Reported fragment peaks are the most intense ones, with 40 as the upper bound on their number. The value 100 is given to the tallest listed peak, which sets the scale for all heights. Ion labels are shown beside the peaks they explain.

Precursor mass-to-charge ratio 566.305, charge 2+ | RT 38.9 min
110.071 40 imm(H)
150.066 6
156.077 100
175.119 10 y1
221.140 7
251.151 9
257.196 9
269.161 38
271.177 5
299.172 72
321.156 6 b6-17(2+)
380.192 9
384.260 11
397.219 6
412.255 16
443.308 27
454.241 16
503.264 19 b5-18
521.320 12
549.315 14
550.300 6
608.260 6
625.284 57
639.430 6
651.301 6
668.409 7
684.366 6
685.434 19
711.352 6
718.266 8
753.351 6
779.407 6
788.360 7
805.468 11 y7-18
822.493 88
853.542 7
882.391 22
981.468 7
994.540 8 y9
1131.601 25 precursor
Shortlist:
1) HGNVIHLGER (prob. 0.60)
Observed mass: 1130.595 Da

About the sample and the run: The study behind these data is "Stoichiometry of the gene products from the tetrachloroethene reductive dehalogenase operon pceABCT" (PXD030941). The sample was digested using trypsin. Acquisition was done on Orbitrap Exploris 480.